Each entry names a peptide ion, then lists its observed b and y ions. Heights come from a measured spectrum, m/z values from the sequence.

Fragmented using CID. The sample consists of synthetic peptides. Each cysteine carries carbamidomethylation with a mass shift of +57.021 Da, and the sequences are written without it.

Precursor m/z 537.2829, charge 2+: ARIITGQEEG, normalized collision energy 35
205.0819=3(y2) 228.1455=3(b2) 334.1245=4(y3) 341.2296=3(b3) 370.7243=1(b7^2+) 435.2456=8(b8^2+) 454.3136=31(b4) 462.1831=6(y4)
499.7669=100(b9^2+) 501.7644=2(y9^2+) 519.2045=17(y5) 555.3613=21(b5) 612.3828=2(b6) 620.2522=25(y6) 733.3363=2(y7) 740.4413=23(b7)
846.4203=5(y8) 869.4839=23(b8)

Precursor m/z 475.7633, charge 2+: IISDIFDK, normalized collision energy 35
227.1754=24(b2) 314.2074=1(b3) 409.2082=2(y3) 419.2213=1(y7^2+) 429.2344=1(b4) 522.2922=1(y4) 637.3192=2(y5) 724.3512=100(y6)
837.4352=4(y7)

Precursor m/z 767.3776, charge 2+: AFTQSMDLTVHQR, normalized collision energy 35
303.1775=21(y2) 320.1605=4(b3) 377.2219=3(y6^2+) 434.7354=1(y7^2+) 440.2365=100(y3) 448.2191=3(b4) 500.2556=8(y8^2+) 535.2511=10(b5)
539.3049=51(y4) 543.7717=11(y9^2+) 607.8010=16(y10^2+) 640.3525=83(y5) 658.3248=98(y11^2+) 666.2916=7(b6) 680.3217=3(b12^2+) 731.8590=20(y12^2+)
753.4366=76(y6) 781.3185=13(b7) 868.4636=82(y7) 894.4026=11(b8) 995.4503=11(b9) 999.5040=61(y8) 1086.5360=95(y9) 1094.5187=7(b10)
1214.5946=17(y10) 1231.5776=34(b11) 1315.6423=11(y11) 1359.6361=19(b12)

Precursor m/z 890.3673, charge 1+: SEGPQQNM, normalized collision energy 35
392.1598=2(y3) 499.2147=11(b5) 520.2184=2(y4) 617.2712=27(y5) 627.2733=29(b6) 674.2927=100(y6) 741.3162=19(b7) 803.3352=1(y7)

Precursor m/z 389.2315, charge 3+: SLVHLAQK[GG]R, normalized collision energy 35
201.1234=10(b2) 308.6799=1(y4^2+) 311.1896=2(b6^2+) 365.2219=3(y5^2+) 375.2189=1(b7^2+) 417.2568=3(y2) 433.7514=5(y6^2+) 437.2507=1(b4)
483.2856=100(y7^2+) 539.8276=3(y8^2+) 545.3154=5(y3) 616.3525=2(y4) 729.4366=2(y5)

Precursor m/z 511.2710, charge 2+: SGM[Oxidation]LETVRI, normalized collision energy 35
288.2030=46(y2) 292.0962=24(b3) 387.2714=24(y3) 405.1802=24(b4) 439.2442=50(y7^2+) 445.7237=100(b8^2+) 467.7549=7(y8^2+) 488.3191=74(y4)
534.2228=22(b5) 617.3617=61(y5) 635.2705=9(b6) 730.4457=50(y6) 734.3389=13(b7) 877.4811=2(y7) 890.4400=9(b8)

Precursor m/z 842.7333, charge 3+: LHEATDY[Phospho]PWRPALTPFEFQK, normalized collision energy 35
251.1503=19(b2) 276.6425=1(b5^2+) 380.1928=18(b3) 422.2398=6(y3) 451.2299=6(b4) 551.2824=2(y4) 552.2776=3(b5) 589.3162=2(y10^2+)
667.3046=26(b6) 675.2874=17(b10^2+) 759.3323=4(b12^2+) 760.4064=3(y12^2+) 795.4036=21(y6) 808.9328=24(y13^2+) 815.8743=15(b13^2+) 866.3981=7(b14^2+)
896.4512=11(y7) 910.3342=6(b7) 914.9246=1(b15^2+) 930.4476=41(y14^2+) 988.4587=24(b16^2+) 1007.3870=1(b8) 1009.5353=3(y8) 1038.4850=55(y16^2+)
1052.9801=6(b17^2+) 1074.0035=91(y17^2+) 1080.5724=3(y9) 1126.5143=3(b18^2+) 1138.5248=100(y18^2+) 1177.6252=31(y10) 1190.5436=14(b19^2+) 1193.4663=3(b9)
1333.7263=2(y11) 1349.5674=3(b10) 1446.6202=1(b11)

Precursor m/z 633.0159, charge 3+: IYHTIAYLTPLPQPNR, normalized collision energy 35
277.1547=1(b2) 306.1666=31(y5^2+) 386.2146=16(y3) 411.2350=68(y7^2+) 414.2136=2(b3) 431.7265=2(b7^2+) 461.7589=22(y8^2+) 488.2686=10(b8^2+)
514.2732=2(y4) 515.2612=4(b4) 518.3009=4(y9^2+) 538.7924=86(b9^2+) 587.3188=12(b10^2+) 611.3260=100(y5) 628.3453=2(b5) 635.3511=1(y11^2+)
643.8608=14(b11^2+) 692.3872=2(b12^2+) 699.3824=2(b6) 724.4100=6(y6) 756.4165=12(b13^2+) 810.9465=3(y14^2+) 821.4628=96(y7) 862.4457=9(b7)
892.4781=2(y15^2+) 922.5105=6(y8) 975.5298=11(b8) 1076.5775=39(b9) 1173.6302=2(b10) 1269.6949=1(y11) 1286.7144=6(b11)

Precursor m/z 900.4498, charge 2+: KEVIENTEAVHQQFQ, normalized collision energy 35
258.1448=2(b2) 294.1448=4(y2) 357.2133=4(b3) 422.2034=3(y3) 470.2973=7(b4) 493.7382=2(y8^2+) 550.2620=4(y4) 599.3399=8(b5)
625.8224=4(b11^2+) 687.3209=48(y5) 689.8517=17(b12^2+) 713.3828=6(b6) 753.8810=57(b13^2+) 771.8810=7(y13^2+) 786.3893=15(y6) 814.4305=7(b7)
827.4152=100(b14^2+) 836.4023=7(y14^2+) 857.4265=21(y7) 943.4731=12(b8) 986.4690=10(y8) 1014.5102=14(b9) 1087.5167=12(y9) 1113.5786=52(b10)
1201.5596=19(y10) 1250.6376=33(b11) 1330.6022=17(y11) 1378.6962=17(b12) 1443.6863=11(y12) 1506.7546=4(b13) 1542.7546=5(y13) 1653.8231=2(b14)
1671.7972=3(y14)

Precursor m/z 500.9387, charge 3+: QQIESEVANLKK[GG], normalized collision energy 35
195.1290=2(y2^2+) 251.6710=2(y3^2+) 257.1244=5(b2) 261.1557=37(y1) 308.6925=20(y4^2+) 344.2110=47(y5^2+) 370.2085=3(b3) 389.2507=46(y2)
393.7452=27(y6^2+) 458.2665=20(y7^2+) 502.3347=3(y3) 566.3038=43(y9^2+) 586.2831=3(b5) 616.3777=100(y4) 620.8303=5(b11^2+) 622.8459=36(y10^2+)
687.4148=70(y5) 715.3257=39(b6) 786.4832=12(y6) 814.3941=21(b7) 885.4312=5(b8) 999.4742=2(b9) 1112.5582=1(b10)